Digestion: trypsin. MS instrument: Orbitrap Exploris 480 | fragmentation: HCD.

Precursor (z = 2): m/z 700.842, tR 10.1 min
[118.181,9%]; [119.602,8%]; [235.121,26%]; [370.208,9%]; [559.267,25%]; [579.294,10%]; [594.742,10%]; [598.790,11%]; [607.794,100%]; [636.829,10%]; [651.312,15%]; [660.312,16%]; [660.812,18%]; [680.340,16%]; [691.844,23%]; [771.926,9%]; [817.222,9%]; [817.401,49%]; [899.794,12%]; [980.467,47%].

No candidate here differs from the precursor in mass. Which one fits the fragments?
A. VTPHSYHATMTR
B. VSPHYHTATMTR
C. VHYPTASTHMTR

VSPHYHTATMTR (B). Compare the matched b and y ions: 2 for A, 7 for B and 1 for C.

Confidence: secure, 99%
Assignments: 579.294 y5 | 680.340 y6 | 817.401 y7 | 980.467 y8 | 559.267 y9 2+ | 607.794 y10 2+ | 651.312 y11 2+ | 598.790 y10-H2O 2+ | 691.844 p-H2O 2+ | 235.121 int. PH